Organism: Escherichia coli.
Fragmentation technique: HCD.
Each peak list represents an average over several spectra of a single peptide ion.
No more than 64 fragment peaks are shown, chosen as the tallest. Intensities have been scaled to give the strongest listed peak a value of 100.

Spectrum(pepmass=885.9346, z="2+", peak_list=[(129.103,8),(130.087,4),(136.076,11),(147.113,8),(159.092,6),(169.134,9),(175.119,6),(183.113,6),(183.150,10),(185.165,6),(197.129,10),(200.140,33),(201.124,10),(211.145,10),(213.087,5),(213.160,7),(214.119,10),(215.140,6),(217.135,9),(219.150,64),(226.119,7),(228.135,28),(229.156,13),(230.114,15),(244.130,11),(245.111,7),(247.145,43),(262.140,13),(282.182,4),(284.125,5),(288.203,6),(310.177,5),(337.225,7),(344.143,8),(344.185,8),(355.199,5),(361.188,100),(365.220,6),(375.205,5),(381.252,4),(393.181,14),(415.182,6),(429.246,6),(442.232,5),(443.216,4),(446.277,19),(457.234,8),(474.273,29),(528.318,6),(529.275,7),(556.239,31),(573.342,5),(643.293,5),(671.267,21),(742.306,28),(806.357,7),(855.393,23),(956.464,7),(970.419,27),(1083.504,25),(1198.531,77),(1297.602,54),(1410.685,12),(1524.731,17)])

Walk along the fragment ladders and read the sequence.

With m/z 885.9346 and charge 2+, the precursor has a neutral mass of 1769.855 Da.

y ladder, read from the C-terminal end, beginning with water plus a proton (19.018):
y1 147.113: +128.095 = K
y2 262.140: +115.027 = D
y3 393.181: +131.041 = M
y4 556.239: +163.058 = Y
y5 671.267: +115.028 = D
y6 742.306: +71.039 = A
y7 855.393: +113.087 = L/I
y8 970.419: +115.026 = D
y9 1083.504: +113.085 = L/I
y10 1198.531: +115.027 = D
y11 1297.602: +99.071 = V
y12 1410.685: +113.083 = L/I
y13 1524.731: +114.046 = N
From the last y ion up to MH+: 246.13 = a mass that would fit F + V

Starting from a proton (1.007), the b series reads from the N-terminus:
b2 247.145: +246.138 = a mass that would fit F + V
b3 361.188: +114.043 = N
b4 474.273: +113.085 = L/I
b5 573.342: +99.069 = V

Putting the steps together: <gap 246.138>NLVDLDLADYMDK. This is not a full sequence. Each L may be isoleucine.

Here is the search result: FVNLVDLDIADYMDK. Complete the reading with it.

The gap of 246.138 is FV, calculated 246.137.
Total: 1769.855 Da calculated, 1769.855 Da from the precursor.

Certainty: near certain
Annotation:
361.188,b_3
1198.531,y_10
219.150,a_2
1297.602,y_11
247.145,b_2
200.140,NL-28 internal
556.239,y_4
474.273,b_4
228.135,NL internal
742.306,y_6
970.419,y_8
1083.504,y_9
855.393,y_7
671.267,y_5
446.277,a_4
1524.731,y_13
393.181,y_3
262.140,y_2
1410.685,y_12
136.076,immonium Y
244.130,y_2-18
214.119,VN internal
147.113,y_1
457.234,DLDI internal
344.143,DLD internal
129.103,y_1-18
245.111,y_2-17
213.160,LV internal
185.165,LV-28 internal
415.182,DIAD internal
573.342,b_5
442.232,NLVD internal
443.216,VDLD internal
130.087,y_1-17